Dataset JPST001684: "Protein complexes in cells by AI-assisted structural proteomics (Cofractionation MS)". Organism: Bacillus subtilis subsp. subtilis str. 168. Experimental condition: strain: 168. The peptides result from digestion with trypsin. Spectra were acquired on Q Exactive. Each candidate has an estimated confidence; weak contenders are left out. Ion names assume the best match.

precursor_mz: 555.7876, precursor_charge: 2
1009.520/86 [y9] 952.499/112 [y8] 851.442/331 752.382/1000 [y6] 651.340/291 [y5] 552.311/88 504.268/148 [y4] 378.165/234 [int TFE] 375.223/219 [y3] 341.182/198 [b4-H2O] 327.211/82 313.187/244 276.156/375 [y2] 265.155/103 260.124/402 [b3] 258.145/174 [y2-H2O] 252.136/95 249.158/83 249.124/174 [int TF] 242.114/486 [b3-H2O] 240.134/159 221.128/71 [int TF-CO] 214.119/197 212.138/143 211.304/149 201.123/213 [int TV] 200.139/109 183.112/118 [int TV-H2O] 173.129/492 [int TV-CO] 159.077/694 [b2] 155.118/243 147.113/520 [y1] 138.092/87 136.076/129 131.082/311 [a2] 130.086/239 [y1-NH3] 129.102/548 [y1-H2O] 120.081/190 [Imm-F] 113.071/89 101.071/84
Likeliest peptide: TGTVTFEVEK
How sure: very strong
Elemental formula: C49H79N11O18 | Monoisotopic mass: 1109.5605 Da | Error: +0.2 ppm | Backbone bonds with an ion: 9 of 9 | Protein match: Large ribosomal subunit protein uL1 (rplA, Q06797) | Residues: 142-151 | Residues whose order the peaks leave open: none